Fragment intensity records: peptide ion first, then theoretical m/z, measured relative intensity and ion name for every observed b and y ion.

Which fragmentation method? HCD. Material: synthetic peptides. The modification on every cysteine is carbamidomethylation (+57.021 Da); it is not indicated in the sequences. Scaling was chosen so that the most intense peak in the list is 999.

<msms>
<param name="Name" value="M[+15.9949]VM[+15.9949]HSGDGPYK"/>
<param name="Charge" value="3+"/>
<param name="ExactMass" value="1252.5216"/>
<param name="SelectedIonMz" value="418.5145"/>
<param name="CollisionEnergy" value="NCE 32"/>
<masses>147.113 204.118 232.629 310.176 362.169 407.229 430.698 464.250 504.216 579.277 636.299 723.331 847.307</masses>
<heights>999 130 80 355 137 300 127 962 328 321 647 565 104</heights>
<label>"y1" "y3(2+)" "y4(2+)" "y2" "y7(2+)" "y3" "y8(2+)" "y4" "y9(2+)" "y5" "y6" "y7" "b8"</label>
</msms>

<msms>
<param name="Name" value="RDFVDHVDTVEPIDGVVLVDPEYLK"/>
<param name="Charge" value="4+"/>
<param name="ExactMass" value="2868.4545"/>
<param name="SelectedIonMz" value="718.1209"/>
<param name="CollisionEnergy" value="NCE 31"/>
<masses>147.113 260.197 385.683 423.260 435.217 470.893 492.730 518.272 543.254 592.788 633.299 649.356 657.310 705.836 762.378 764.383 819.892 848.402 863.451 869.426 897.936 908.457 943.511 947.471 976.535 984.453 1075.603 1184.569 1313.612</masses>
<heights>255 64 51 80 47 48 90 45 139 132 108 757 999 297 146 339 98 967 497 102 332 92 54 188 352 90 216 81 245</heights>
<label>"y1" "y2" "b6(2+)" "y3" "b7(2+)" "b12(3+)" "b8(2+)" "b4" "b9(2+)" "b10(2+)" "b5" "y5" "b11(2+)" "b12(2+)" "b13(2+)" "y6" "b14(2+)" "b15(2+)" "y7" "b7" "b16(2+)" "b24(3+)" "y17(2+)" "b17(2+)" "y8" "b8" "y9" "b10" "b11"</label>
</msms>

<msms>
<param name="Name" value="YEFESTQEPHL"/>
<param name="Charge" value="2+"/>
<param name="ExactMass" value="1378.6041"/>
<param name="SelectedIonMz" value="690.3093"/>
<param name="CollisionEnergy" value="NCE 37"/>
<masses>269.161 293.113 366.214 440.182 495.256 623.315 724.362 811.394 940.437 1087.505 1216.548</masses>
<heights>383 555 999 43 66 42 86 265 102 154 21</heights>
<label>"y2" "b2" "y3" "b3" "y4" "y5" "y6" "y7" "y8" "y9" "y10"</label>
</msms>

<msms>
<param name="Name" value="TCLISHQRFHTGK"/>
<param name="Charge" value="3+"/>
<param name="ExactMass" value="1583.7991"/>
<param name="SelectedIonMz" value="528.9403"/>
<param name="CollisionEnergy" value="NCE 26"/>
<masses>147.113 204.134 262.086 305.182 375.170 437.238 505.768 549.284 605.826 640.819 662.368 719.854 742.383</masses>
<heights>16 17 277 41 64 17 48 194 336 26 999 32 205</heights>
<label>"y1" "y2" "b2" "y3" "b3" "y7(2+)" "y8(2+)" "y9(2+)" "y10(2+)" "b10(2+)" "y11(2+)" "b12(2+)" "y12(2+)"</label>
</msms>

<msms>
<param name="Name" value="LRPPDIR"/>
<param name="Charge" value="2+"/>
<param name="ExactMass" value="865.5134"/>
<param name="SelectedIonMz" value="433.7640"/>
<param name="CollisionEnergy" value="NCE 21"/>
<masses>175.119 270.192 288.203 299.171 403.230 579.325 597.336 692.409</masses>
<heights>20 65 999 14 3 878 79 13</heights>
<label>"y1" "b2" "y2" "y5(2+)" "y3" "b5" "y5" "b6"</label>
</msms>

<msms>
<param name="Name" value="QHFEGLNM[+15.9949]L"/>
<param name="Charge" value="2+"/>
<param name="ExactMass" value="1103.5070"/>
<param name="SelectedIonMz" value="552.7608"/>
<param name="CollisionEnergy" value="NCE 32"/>
<masses>132.102 266.125 279.137 356.674 393.180 413.193 413.696 487.213 542.236 599.257 712.341 826.384 973.420</masses>
<heights>109 372 524 36 144 286 213 64 153 419 886 999 116</heights>
<label>"y1" "b2" "y2" "b6(2+)" "y3" "b3" "b7(2+)" "b8(2+)" "b4" "b5" "b6" "b7" "b8"</label>
</msms>

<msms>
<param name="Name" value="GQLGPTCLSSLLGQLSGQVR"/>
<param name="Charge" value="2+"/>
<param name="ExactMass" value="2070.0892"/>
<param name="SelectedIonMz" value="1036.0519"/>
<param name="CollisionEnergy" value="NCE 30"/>
<masses>175.119 186.087 274.187 299.171 459.267 546.299 659.383 787.442 844.464 858.459 886.970 914.440 943.512 957.548 1070.632 1157.664 1244.696 1357.780 1412.720 1517.810 1715.911 1772.932</masses>
<heights>341 315 156 87 225 315 244 76 999 159 163 64 78 671 254 325 578 256 193 199 71 83</heights>
<label>"y1" "b2" "y2" "b3" "y4" "y5" "y6" "y7" "y8" "y16(2+)" "y17(2+)" "b9" "y18(2+)" "y9" "y10" "y11" "y12" "y13" "b14" "y14" "y16" "y17"</label>
</msms>

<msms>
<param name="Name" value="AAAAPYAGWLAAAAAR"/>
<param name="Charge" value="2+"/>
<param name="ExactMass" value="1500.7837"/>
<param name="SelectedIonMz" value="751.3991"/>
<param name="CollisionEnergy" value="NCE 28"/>
<masses>143.081 175.119 214.119 246.156 285.156 317.193 382.208 388.230 459.267 530.305 545.272 560.799 609.325 616.309 643.389 644.844 673.330 680.362 715.881 829.468 859.410 886.489 957.526 972.494 1043.531 1114.568 1120.590 1185.605 1217.643 1288.680 1359.717</masses>
<heights>62 12 495 16 253 29 25 38 53 105 55 8 999 66 112 177 16 9 2 71 17 250 136 19 11 7 69 5 660 21 9</heights>
<label>"b2" "y1" "b3" "y2" "b4" "y3" "b5" "y4" "y5" "y6" "b6" "y11(2+)" "y12(2+)" "b7" "y7" "y13(2+)" "b8" "y14(2+)" "y15(2+)" "y8" "b9" "y9" "y10" "b10" "b11" "b12" "y11" "b13" "y12" "y13" "y14"</label>
</msms>

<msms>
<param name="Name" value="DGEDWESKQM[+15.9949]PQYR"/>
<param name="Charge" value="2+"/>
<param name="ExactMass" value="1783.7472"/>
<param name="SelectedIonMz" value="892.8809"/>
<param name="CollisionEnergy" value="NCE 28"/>
<masses>173.056 175.119 302.098 338.182 417.125 466.241 527.261 563.294 591.782 603.205 684.822 710.329 732.247 742.335 806.857 819.279 835.367 838.388 947.374 966.483 1053.515 1075.433 1182.557 1222.468</masses>
<heights>54 176 139 120 309 52 119 983 91 177 999 487 292 431 47 127 948 517 92 197 651 241 331 191</heights>
<label>"b2" "y1" "b3" "y2" "b4" "y3" "y8(2+)" "y4" "y9(2+)" "b5" "y10(2+)" "y5" "b6" "y11(2+)" "y12(2+)" "b7" "y13(2+)" "y6" "b8" "y7" "y8" "b9" "y9" "b10"</label>
</msms>

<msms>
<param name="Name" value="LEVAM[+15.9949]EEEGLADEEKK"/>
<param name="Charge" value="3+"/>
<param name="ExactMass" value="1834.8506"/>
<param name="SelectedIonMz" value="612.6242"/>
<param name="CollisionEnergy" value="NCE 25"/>
<masses>147.113 243.134 275.208 342.202 360.182 404.250 445.235 509.756 533.293 560.275 638.799 648.320 689.317 712.316 719.357 747.835 797.369 861.891 889.463 1004.424 1018.505 1147.548</masses>
<heights>5 430 23 58 8 6 20 8 6 7 26 26 8 114 55 410 999 185 29 21 28 11</heights>
<label>"y1" "b2" "y2" "b3" "y6(2+)" "y3" "y8(2+)" "y9(2+)" "y4" "b5" "y11(2+)" "y5" "b6" "y12(2+)" "y6" "y13(2+)" "y14(2+)" "y15(2+)" "y8" "b9" "y9" "y10"</label>
</msms>

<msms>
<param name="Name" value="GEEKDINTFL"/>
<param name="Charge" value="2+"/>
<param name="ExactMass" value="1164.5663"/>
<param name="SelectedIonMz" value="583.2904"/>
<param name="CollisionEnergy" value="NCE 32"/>
<masses>132.102 187.071 279.170 316.114 393.685 444.209 559.236 672.320 786.363 850.467 887.411 979.509 1034.479</masses>
<heights>509 512 999 88 92 641 584 741 849 42 967 71 100</heights>
<label>"y1" "b2" "y2" "b3" "b7(2+)" "b4" "b5" "b6" "b7" "y7" "b8" "y8" "b9"</label>
</msms>